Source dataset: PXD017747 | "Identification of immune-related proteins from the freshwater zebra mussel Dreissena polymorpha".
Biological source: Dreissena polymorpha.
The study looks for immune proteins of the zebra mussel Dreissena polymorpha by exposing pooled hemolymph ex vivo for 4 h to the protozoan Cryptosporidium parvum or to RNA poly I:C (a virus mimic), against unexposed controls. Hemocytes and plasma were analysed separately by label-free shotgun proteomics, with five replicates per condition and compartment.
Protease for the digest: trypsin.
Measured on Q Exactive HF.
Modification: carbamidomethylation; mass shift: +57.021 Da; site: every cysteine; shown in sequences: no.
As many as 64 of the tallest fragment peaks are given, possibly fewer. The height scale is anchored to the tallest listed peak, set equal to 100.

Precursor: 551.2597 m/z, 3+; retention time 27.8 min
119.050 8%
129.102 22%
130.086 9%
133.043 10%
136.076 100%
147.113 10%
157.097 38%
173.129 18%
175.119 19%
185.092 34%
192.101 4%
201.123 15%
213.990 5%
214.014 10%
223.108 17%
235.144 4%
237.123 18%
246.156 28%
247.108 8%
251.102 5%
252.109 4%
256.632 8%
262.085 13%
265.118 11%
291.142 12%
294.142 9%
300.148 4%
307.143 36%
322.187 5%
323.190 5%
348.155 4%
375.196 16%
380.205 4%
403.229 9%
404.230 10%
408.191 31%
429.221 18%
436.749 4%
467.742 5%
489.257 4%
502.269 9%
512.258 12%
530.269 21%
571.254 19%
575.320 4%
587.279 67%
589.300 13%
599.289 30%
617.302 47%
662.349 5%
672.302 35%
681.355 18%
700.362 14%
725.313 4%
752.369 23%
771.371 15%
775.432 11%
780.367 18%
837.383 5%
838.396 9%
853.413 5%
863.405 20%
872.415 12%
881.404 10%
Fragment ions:
* 129.102 = y1-18
* 130.086 = y1-17
* 133.043 = immonium C(cam)
* 136.076 = immonium Y
* 147.113 = y1
* 173.129 = int TV-28
* 201.123 = int TV
* 223.108 = int SY-28
* 237.123 = int YT-28
* 247.108 = int YT-18
* 251.102 = int SY
* 256.632 = b5-18^2
* 262.085 = int TC
* 265.118 = int YT
* 300.148 = b6-18^2
* 307.143 = y2
* 408.191 = y3
* 429.221 = b4
* 502.269 = a5
* 512.258 = b5-18
* 530.269 = b5
* 571.254 = y4
* 599.289 = b6-18
* 617.302 = b6
* 672.302 = y5
* 752.369 = a7
* 771.371 = y6
* 780.367 = b7
* 853.413 = a8
* 863.405 = b8-18
* 872.415 = y7
* 881.404 = b8
Proposed peptides: {"RASNTSYTVTYTCK": "90%"}
Mods: only the fixed ones
Chemical formula: C69H110N20O25S
Matched intensity: 62%
Protein match: Filamin-A (DPMN_032751, A0A9D4RKE0)
Residues: 811-824
Protein's organism: Dreissena polymorpha
Observed mass: 1650.757 Da